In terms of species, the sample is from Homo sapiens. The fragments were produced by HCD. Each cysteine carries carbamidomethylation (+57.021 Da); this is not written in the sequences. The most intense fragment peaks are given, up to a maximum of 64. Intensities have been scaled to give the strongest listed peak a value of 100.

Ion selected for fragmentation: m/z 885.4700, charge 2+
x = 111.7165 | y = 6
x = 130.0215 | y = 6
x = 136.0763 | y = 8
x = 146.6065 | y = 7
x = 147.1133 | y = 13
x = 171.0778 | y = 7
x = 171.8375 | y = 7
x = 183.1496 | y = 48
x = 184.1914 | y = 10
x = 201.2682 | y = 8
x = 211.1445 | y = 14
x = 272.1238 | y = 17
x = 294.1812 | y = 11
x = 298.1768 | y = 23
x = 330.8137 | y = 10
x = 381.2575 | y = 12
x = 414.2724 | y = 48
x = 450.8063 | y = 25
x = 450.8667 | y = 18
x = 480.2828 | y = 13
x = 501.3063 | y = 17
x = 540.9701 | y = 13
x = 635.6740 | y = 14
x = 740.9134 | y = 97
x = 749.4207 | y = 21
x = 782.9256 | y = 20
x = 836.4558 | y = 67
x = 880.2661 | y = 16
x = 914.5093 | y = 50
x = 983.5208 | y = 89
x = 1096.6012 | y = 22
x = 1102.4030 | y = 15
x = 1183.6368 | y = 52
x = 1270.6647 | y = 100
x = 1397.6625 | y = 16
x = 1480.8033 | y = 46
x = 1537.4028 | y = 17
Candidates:
- STTPISSLFSFTSPAVK 0.99
PTMs: none | Formula: C81H128N18O26 | Theoretical neutral mass: 1768.9247 Da | Cleavages seen: 10 of 16 | From protein: Mothers against decapentaplegic homolog 9 (SMAD9, O15198) | Position in protein: 3-19 | Observed mass: 1768.925 Da
Matched peaks:
- y1, 147.1133
- y4, 414.2724
- y5, 501.3063
- y7, 749.4207
- y8, 836.4558
- y9, 983.5208
- y10, 1096.6012
- y11, 1183.6368
- y12, 1270.6647
- y14, 1480.8033
- y14^2, 740.9134
- y15-NH3^2, 782.9256
- b2-H2O, 171.0778
- b3-H2O, 272.1238
- internal-PI-CO, 183.1496
- internal-PI, 211.1445
- internal-PIS, 298.1768